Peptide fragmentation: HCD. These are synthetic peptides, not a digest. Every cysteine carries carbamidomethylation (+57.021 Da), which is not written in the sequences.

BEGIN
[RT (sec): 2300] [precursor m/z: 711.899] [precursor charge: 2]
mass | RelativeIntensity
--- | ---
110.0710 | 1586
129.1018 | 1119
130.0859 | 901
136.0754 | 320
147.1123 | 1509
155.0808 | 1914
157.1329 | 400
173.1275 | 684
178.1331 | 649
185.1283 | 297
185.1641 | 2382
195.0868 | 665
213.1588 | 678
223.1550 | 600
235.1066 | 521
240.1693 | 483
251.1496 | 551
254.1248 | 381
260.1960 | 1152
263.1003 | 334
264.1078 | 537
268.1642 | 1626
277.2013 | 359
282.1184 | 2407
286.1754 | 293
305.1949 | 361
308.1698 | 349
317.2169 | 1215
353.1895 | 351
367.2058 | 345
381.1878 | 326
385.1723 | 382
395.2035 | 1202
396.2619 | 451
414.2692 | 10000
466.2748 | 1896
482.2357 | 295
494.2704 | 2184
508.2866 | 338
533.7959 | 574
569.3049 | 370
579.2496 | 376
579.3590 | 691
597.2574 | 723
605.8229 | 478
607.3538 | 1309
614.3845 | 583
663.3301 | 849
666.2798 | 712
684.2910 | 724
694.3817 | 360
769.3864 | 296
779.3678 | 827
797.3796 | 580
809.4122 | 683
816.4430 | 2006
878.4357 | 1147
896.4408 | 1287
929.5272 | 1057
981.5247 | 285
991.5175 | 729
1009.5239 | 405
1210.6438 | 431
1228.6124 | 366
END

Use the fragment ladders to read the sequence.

The precursor is at m/z 711.899, its charge is 2+, and its neutral mass is 1421.783 Da.

y series, reading in from the C-terminus, initial value water plus a proton (19.018):
y1 147.1123: +128.0945 = K
y2 260.1960: +113.0837 = L/I
y3 317.2169: +57.0209 = G
y4 414.2692: +97.0523 = P
y6 614.3845: +200.1153 = a mass that would fit L/I + S, or T + V
y8 816.4430: +202.0585 = a mass that would fit A + M, or D + S
y9 929.5272: +113.0842 = L/I
y? 1210.6438: +281.1166 = a gap of unknown composition
Step from the final y ion to the whole peptide (MH+): 212.15 = a mass that would fit L/I + V

b-ion ladder, read starting at the N-terminus, from a single proton (1.007):
b2 213.1588: +212.1515 = a mass that would fit L/I + V
b? 494.2704: +281.1116 = a gap of unknown composition
b? 607.3538: +113.0834 = L/I
b? 694.3817: +87.0279 = S
b? 809.4122: +115.0305 = D
b? 896.4408: +87.0286 = S
b? 1009.5239: +113.0831 = L/I

Putting the steps together: [212.1515][281.1116]LSDSLPGLK. This is not a full sequence. L is written for L/I.

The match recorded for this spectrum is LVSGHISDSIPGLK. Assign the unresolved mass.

LV weighs 212.152, for the gap of 212.1515.
SGH weighs 281.112, for the gap of 281.1116.
Peptide mass: 1421.788 Da (calculated).

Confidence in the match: 99%
Marked peaks: imm H = 110.0710 | y1-H2O = 129.1018 | y1-NH3 = 130.0859 | y1 = 147.1123 | int PG = 155.0808 | a2 = 185.1641 | int GH = 195.0868 | b2 = 213.1588 | int HI-CO = 223.1550 | int HI = 251.1496 | y2 = 260.1960 | int SGH-H2O = 264.1078 | int IPG = 268.1642 | int SGH = 282.1184 | int GHI = 308.1698 | y3 = 317.2169 | int VSGH = 381.1878 | int SGHI = 395.2035 | y4-H2O = 396.2619 | y4 = 414.2692 | a5 = 466.2748 | b5 = 494.2704 | y10++ = 533.7959 | a6 = 579.3590 | y12++ = 605.8229 | b6 = 607.3538 | y6 = 614.3845 | b7 = 694.3817 | b8 = 809.4122 | y8 = 816.4430 | b9-H2O = 878.4357 | b9 = 896.4408 | y9 = 929.5272 | b10-H2O = 991.5175 | b10 = 1009.5239 | y12 = 1210.6438